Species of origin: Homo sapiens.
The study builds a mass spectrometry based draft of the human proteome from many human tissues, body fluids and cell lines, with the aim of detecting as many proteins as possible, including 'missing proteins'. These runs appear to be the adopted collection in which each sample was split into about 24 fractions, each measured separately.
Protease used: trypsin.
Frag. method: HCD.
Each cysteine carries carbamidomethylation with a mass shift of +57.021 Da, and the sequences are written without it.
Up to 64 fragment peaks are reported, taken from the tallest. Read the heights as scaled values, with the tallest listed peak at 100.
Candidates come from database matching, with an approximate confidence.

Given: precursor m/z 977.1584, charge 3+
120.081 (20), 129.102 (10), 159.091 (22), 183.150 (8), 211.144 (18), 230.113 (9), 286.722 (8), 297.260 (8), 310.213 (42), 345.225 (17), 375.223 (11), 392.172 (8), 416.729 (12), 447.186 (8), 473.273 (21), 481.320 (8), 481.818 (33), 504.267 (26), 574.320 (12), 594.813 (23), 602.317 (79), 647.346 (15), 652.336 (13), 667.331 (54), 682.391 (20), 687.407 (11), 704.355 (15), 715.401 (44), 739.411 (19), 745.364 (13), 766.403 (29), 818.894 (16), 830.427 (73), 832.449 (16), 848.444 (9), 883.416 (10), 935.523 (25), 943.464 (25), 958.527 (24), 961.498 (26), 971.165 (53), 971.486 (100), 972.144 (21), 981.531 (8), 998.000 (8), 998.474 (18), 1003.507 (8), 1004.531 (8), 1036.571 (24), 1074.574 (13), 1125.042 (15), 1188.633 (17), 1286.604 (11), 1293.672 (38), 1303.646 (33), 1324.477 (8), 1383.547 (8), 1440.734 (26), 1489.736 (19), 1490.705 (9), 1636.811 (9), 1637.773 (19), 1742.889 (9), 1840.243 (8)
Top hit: (+42.01)-LREQLGPVTQEFWDNLEKETEGLR
Estimated probability: 0.99
Elemental formula: C129H201N35O43 | Calculated monoisotopic mass: 2928.4618 Da | Precursor mass error: -2.9 ppm | Intensity explained: 48% | Protein match: Apolipoprotein A-I (APOA1, P02647) | Position in protein: 84-107 | Precursor neutral mass: 2928.453 Da | Order not fixed by the main ion series: L1-L5, P7-V8, E19-E21, G22-R24
Fragment assignments:
971.486 precursor-NH3^3
971.165 precursor-H2O^3
1293.672 b11
1303.646 y11
961.498 y8
1440.734 b12
935.523 b8
1036.571 b9
594.813 y10^2
159.091 imm. W
682.391 b5
120.081 imm. F
1489.736 y12
739.411 b6
1188.633 y10
345.225 y3
832.449 y7
818.894 y13^2
647.346 b11^2
704.355 y6
1074.574 y9
652.336 y11^2
745.364 y12^2
416.729 y7^2
574.320 b10-NH3^2
1286.604 y11-NH3
883.416 y14^2
1636.811 y13
230.113 int(TQ)